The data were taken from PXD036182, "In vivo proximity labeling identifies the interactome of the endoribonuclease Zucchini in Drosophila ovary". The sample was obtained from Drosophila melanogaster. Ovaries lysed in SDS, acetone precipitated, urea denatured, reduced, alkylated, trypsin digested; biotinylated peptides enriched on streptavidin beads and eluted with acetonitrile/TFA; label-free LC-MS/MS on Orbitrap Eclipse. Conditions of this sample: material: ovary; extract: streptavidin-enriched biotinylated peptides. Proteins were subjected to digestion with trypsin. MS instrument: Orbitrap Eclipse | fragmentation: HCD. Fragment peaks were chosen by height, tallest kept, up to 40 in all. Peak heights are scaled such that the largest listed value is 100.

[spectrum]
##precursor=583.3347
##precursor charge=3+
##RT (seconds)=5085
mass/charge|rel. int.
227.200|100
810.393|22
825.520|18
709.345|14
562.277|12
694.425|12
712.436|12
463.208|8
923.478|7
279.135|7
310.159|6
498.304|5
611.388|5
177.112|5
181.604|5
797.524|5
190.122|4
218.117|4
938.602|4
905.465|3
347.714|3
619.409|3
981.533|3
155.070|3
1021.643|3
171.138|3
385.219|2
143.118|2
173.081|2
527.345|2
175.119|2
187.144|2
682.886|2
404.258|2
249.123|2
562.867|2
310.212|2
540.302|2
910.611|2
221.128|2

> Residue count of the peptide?
14 residues in total.

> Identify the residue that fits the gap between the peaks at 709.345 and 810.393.
The residue matching the gap of 101.048 is threonine (T), residue mass 101.048.

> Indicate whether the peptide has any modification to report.
Yes, it is modified: carbamidomethylation on C12.

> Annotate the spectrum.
{"y(1)": 175.12, "y(3)": 463.21, "y(4)": 562.28, "y(5)": 709.35, "y(6)": 810.39, "y(7)": 923.48, "b(3)": 385.22, "b(4)": 498.30, "b(5)": 611.39, "b(6)": 712.44, "b(7)": 825.52, "b(8)": 938.60, "y(7)-H2O": 905.47, "b(6)-H2O": 694.43, "b(6)-H2O++": 347.71, "b(7)-H2O++": 404.26, "b(9)-H2O": 1021.64, "a(7)": 797.52, "a(8)": 910.61, "TF-CO internal": 221.13, "TF internal": 249.12}

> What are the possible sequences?
RLDILTLLTFVC[Carbamidomethyl]QR, confident, 99%